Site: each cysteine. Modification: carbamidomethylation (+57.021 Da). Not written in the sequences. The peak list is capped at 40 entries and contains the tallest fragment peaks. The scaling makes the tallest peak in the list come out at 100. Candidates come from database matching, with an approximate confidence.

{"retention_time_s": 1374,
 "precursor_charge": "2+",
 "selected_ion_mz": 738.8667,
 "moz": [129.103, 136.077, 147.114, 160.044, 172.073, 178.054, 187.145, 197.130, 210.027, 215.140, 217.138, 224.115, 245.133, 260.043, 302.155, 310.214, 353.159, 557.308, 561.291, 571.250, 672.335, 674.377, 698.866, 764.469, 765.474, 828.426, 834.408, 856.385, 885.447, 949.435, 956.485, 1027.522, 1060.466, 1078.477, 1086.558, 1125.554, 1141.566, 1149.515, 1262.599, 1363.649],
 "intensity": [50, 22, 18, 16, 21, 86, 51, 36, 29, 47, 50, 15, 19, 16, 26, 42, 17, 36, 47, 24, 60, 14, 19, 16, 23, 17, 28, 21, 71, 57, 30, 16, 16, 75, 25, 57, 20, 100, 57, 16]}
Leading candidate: ITLAEDCIGEEVK [0.99]
Elemental formula: C62H105N15O24S; Calculated monoisotopic mass: 1475.7178 Da; Precursor mass error: +0.7 ppm; Intensity explained: 47%; Protein match: Phosphoglycerate kinase (Pgk, Q1PZ80); Protein positions: 90-102; Protein's organism: Kuenenia stuttgartiensis; Precursor neutral mass: 1475.719 Da; Order not fixed by the main ion series: G9-V12
Fragment annotation: y1-H2O 129.103, y1 147.114, a2 187.145, b2-H2O 197.130, b2 215.140, b3-H2O 310.214, y5 561.291, y6 674.377, y7 834.408, y8 949.435, y9-H2O 1060.466, y9 1078.477, y10 1149.515, y11 1262.599, y12 1363.649

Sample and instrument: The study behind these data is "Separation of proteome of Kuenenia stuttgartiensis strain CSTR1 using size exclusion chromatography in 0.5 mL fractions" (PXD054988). Sample source (organism): Candidatus Kuenenia stuttgartensis. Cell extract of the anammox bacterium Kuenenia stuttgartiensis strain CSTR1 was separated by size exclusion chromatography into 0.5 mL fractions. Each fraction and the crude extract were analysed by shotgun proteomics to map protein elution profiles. Experimental condition: run type: fraction series; strain: CSTR1; material: cell extract; extract: size exclusion fraction F18 (0.5 mL); fraction: F18. Protease for the digest: trypsin. Spectra were recorded on Orbitrap Fusion using HCD fragmentation.